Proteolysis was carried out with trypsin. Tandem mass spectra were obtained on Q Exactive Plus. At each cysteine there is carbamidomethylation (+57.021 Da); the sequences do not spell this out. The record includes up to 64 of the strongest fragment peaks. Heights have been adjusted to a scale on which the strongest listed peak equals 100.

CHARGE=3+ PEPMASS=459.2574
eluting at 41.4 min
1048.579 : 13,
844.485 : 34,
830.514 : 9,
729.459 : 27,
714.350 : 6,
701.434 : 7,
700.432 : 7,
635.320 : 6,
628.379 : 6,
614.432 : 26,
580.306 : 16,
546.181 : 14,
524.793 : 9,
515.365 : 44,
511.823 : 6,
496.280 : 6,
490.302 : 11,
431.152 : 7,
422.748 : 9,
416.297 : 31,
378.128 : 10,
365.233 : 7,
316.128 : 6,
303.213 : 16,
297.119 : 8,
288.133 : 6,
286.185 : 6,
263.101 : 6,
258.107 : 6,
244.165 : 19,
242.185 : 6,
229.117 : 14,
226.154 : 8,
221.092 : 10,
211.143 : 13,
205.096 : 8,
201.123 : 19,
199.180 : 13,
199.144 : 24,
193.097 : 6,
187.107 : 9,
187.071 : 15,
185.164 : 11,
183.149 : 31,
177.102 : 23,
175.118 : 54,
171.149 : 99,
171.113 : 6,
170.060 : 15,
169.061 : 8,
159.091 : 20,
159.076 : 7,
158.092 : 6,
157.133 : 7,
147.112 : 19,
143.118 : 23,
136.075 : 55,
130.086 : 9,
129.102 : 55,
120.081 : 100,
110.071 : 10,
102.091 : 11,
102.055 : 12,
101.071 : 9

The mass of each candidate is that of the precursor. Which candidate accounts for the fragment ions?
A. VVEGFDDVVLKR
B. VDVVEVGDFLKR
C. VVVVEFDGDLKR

(A)

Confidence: 99%
Peak assignments:
* 175.118 = y(1)
* 303.213 = y(2)
* 416.297 = y(3)
* 515.365 = y(4)
* 614.432 = y(5)
* 729.459 = y(6)
* 365.233 = y(6)^2+
* 844.485 = y(7)
* 422.748 = y(7)^2+
* 496.280 = y(8)^2+
* 1048.579 = y(9)
* 524.793 = y(9)^2+
* 199.144 = b(2)
* 158.092 = y(1)-NH3
* 286.185 = y(2)-NH3
* 580.306 = y(10)-H2O^2+
* 171.149 = a(2)
* 159.076 = int. EG-CO
* 169.061 = int. EG-H2O
* 177.102 = int. GF-CO
* 187.071 = int. EG
* 201.123 = int. VE-CO
* 205.096 = int. GF
* 229.117 = int. VE
* 242.185 = int. LK
* 263.101 = int. FD
* 378.128 = int. FDD
* 102.055 = immonium E
* 120.081 = immonium F